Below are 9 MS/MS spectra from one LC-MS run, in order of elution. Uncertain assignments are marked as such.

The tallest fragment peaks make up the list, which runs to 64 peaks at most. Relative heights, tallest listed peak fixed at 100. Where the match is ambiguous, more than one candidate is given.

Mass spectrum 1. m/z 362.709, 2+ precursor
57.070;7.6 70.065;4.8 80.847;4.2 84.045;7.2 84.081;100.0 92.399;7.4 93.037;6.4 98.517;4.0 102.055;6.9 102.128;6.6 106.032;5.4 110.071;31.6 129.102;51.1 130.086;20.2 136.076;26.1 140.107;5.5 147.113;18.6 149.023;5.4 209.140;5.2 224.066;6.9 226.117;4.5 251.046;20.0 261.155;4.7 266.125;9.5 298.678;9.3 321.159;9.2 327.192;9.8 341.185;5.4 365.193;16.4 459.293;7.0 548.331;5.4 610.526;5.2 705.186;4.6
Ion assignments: 147.113 -> y1+ +K; 261.155 -> y2+ +N; 459.293 -> y4+ +VV; 298.678 -> y5++ +H; 327.192 -> y6++ +G; 266.125 -> b3+ +AGH; 365.193 -> b4+ +V; 129.102 -> y1-H2O+; 130.086 -> y1-NH3+; 84.081 -> immonium K-NH3; 110.071 -> immonium H
Peptide: AGHVVNK
Chance of being right: 95%
Could also be: none found
Molecular formula: C31H53N11O9; Calculated mass: 723.4028 Da

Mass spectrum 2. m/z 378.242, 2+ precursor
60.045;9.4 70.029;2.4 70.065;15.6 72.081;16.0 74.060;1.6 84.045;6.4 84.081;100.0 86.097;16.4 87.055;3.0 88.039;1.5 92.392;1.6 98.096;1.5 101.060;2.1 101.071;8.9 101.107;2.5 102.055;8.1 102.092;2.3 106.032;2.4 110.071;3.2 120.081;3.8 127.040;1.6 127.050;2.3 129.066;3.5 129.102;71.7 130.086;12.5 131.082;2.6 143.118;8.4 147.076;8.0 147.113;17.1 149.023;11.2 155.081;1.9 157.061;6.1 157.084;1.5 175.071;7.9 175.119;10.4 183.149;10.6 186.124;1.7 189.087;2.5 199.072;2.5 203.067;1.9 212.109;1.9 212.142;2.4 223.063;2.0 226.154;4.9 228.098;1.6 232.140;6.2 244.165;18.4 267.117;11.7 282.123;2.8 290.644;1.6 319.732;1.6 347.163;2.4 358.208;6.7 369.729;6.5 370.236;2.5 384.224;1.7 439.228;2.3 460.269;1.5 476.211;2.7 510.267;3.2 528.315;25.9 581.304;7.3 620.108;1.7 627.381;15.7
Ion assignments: 147.113 -> y1+ +K; 244.165 -> y2+ +P; 358.208 -> y3+ +N; 528.315 -> y5+ +GI; 627.381 -> y6+ +V; 129.102 -> y1-H2O+; 130.086 -> y1-NH3+; 226.154 -> y2-H2O+; 101.107 -> a1+; 369.729 -> parent-NH3++; 384.224 -> int. VGIN; 70.065 -> immonium P; 72.081 -> immonium V; 84.081 -> immonium K-NH3; 86.097 -> immonium L/I; 87.055 -> immonium N
Peptide: KVGINPK
Chance of being right: 80%
Could also be: none found

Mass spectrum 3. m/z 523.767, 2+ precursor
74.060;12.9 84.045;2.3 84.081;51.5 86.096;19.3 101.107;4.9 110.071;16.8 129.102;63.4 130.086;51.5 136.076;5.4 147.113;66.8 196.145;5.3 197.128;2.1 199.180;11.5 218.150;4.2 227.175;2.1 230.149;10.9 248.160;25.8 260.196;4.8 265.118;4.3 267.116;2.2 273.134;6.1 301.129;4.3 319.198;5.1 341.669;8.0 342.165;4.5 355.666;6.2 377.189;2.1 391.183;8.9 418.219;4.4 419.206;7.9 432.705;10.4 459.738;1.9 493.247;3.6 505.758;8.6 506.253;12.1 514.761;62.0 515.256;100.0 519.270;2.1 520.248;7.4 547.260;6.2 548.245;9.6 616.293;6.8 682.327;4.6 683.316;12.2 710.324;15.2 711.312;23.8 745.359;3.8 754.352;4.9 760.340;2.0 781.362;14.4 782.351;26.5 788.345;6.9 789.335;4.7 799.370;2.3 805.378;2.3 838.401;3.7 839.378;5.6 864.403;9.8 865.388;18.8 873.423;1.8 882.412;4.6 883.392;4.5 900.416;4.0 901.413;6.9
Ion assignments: none
Peptide: unknown

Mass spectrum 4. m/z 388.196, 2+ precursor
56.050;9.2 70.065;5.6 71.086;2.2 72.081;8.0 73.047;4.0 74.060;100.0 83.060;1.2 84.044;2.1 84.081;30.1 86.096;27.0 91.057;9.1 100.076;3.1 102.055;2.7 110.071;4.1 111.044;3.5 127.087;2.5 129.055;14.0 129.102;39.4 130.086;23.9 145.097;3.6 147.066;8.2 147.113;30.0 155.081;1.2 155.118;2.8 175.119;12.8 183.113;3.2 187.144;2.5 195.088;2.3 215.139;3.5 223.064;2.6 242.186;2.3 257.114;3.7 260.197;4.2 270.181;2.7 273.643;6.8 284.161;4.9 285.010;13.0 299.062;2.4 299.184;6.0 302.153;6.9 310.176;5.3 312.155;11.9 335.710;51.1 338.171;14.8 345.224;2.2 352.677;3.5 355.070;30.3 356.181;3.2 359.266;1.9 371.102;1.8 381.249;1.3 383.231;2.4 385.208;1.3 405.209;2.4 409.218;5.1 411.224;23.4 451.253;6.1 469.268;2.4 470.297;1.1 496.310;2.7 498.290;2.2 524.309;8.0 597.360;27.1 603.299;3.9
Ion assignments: none
Peptide: unassigned

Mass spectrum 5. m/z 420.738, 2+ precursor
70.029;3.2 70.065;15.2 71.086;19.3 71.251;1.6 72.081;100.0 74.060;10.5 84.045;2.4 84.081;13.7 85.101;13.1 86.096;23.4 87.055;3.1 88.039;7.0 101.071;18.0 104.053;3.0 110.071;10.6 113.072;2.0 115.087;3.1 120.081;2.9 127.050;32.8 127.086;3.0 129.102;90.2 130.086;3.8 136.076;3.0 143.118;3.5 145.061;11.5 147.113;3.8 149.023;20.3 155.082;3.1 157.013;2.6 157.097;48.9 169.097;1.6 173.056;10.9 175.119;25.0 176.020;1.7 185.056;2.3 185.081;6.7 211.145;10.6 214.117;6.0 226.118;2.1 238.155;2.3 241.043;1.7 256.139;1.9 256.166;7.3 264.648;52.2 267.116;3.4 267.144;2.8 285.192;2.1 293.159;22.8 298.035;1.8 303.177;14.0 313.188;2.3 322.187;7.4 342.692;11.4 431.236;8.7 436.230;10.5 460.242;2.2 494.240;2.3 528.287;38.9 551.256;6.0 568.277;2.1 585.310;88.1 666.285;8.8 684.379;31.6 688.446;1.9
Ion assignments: none
Peptide: no reliable match

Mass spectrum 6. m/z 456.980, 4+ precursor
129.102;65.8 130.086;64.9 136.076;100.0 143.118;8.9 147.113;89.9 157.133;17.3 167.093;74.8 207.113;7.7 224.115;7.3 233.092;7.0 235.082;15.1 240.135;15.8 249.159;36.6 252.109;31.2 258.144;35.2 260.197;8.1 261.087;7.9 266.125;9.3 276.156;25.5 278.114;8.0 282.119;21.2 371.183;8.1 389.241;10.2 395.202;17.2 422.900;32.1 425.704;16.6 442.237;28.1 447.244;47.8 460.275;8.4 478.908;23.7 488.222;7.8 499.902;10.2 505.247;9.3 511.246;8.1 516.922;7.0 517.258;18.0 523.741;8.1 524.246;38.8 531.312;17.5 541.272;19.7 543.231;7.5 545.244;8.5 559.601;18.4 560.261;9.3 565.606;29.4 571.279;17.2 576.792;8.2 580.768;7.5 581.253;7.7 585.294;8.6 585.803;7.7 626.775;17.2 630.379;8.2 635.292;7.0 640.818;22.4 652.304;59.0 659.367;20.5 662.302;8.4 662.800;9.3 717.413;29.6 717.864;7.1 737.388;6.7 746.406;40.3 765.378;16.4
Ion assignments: 147.113 -> y1+ +K; 276.156 -> y2+ +E; 389.241 -> y3+ +L; 460.275 -> y4+ +A; 531.312 -> y5+ +A; 659.367 -> y6+ +Q; 746.406 -> y7+ +S; 442.237 -> y8++ +H; 585.294 -> y11++ +ATN; 717.864 -> y13++ +HQ; 478.908 -> y13+++; 516.922 -> y14+++ +N; 571.279 -> y15+++ +Y; 517.258 -> b14+++; 560.261 -> b15+++ +E; 129.102 -> y1-H2O+; 130.086 -> y1-NH3+; 258.144 -> y2-H2O+; 541.272 -> y10-NH3++; 576.792 -> y11-NH3++; 640.818 -> y12-NH3++; 249.159 -> a2+; 224.115 -> int. NH-CO; 252.109 -> int. NH; 266.125 -> int. HQ; 278.114 -> int. YN; 543.231 -> int. YNHQ; 136.076 -> immonium Y
Peptide: LYNHQATNHSQAALEK
Chance of being right: 99%
Could also be: none found
Molecular formula: C78H121N25O26; Calculated mass: 1823.8915 Da

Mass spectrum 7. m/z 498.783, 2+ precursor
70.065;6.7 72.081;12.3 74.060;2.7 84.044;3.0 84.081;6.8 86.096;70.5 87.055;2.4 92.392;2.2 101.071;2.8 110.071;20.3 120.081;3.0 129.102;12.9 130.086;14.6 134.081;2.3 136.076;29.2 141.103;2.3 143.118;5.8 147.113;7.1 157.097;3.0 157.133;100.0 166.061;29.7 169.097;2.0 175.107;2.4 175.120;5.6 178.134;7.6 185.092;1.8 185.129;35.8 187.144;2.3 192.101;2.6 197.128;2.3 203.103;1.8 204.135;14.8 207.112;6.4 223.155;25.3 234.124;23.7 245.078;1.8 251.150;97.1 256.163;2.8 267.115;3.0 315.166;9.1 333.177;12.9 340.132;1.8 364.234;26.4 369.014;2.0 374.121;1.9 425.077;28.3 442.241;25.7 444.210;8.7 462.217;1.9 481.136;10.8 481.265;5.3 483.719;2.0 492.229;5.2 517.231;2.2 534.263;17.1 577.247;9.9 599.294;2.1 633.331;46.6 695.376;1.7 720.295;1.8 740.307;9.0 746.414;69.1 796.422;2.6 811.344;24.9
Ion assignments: 175.120 -> y1+ +R; 534.263 -> y5+; 633.331 -> y6+ +V; 746.414 -> y7+ +L; 442.241 -> y8++ +H; 251.150 -> b2+ +LH; 364.234 -> b3+ +L; 517.231 -> y5-NH3+; 223.155 -> a2+; 129.102 -> int. VG-CO; 157.097 -> int. VG; 72.081 -> immonium V; 74.060 -> immonium T; 86.096 -> immonium L/I; 87.055 -> immonium N; 110.071 -> immonium H
Peptide: LHLVGNTSR
Chance of being right: 80%
Could also be: none found

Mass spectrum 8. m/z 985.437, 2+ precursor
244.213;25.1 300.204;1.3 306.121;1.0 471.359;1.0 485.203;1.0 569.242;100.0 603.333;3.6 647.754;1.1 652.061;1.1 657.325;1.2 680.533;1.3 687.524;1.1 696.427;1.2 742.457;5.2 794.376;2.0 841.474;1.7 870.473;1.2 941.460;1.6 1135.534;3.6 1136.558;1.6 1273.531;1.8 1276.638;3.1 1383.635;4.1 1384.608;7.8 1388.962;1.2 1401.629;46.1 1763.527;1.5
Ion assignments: none
Peptide: not identified

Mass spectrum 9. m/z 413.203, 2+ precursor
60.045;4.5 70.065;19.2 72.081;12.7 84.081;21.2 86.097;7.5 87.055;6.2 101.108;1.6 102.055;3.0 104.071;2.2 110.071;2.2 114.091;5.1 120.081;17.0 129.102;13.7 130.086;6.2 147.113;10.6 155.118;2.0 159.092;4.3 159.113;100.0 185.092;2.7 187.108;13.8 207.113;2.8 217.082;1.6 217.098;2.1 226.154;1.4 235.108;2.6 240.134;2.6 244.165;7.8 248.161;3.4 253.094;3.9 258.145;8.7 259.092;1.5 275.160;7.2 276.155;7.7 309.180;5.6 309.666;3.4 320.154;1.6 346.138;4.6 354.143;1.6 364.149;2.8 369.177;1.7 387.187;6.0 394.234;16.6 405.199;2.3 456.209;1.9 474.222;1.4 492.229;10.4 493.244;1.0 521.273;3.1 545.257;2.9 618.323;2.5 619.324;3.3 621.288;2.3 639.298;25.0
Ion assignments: 147.113 -> y1+ +K; 276.155 -> y2+ +E; 405.199 -> y3+ +E; 492.229 -> y4+ +S; 639.298 -> y5+ +F; 320.154 -> y5++; 187.108 -> b2+ +SV; 129.102 -> y1-H2O+; 130.086 -> y1-NH3+; 258.145 -> y2-H2O+; 387.187 -> y3-H2O+; 474.222 -> y4-H2O+; 621.288 -> y5-H2O+; 60.045 -> a1+; 159.113 -> a2+; 207.113 -> int. FS-CO; 217.082 -> int. SE; 217.098 -> int. FS-H2O; 235.108 -> int. FS; 259.092 -> int. EE; 346.138 -> int. FSE-H2O; 364.149 -> int. FSE; 72.081 -> immonium V; 84.081 -> immonium K-NH3; 101.108 -> immonium K; 102.055 -> immonium E; 120.081 -> immonium F
Peptide: SVFSEEK
Chance of being right: 90%
Could also be: none found
Molecular formula: C36H56N8O14; Calculated mass: 824.3916 Da

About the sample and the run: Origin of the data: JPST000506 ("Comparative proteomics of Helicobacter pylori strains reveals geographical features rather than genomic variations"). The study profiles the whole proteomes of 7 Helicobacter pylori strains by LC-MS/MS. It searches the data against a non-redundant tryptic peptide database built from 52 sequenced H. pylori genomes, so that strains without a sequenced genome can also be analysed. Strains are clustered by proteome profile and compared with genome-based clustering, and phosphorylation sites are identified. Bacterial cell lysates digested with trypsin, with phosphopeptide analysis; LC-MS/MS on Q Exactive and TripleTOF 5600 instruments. Experimental condition: organism: Helicobacter pylori. Digestion: trypsin.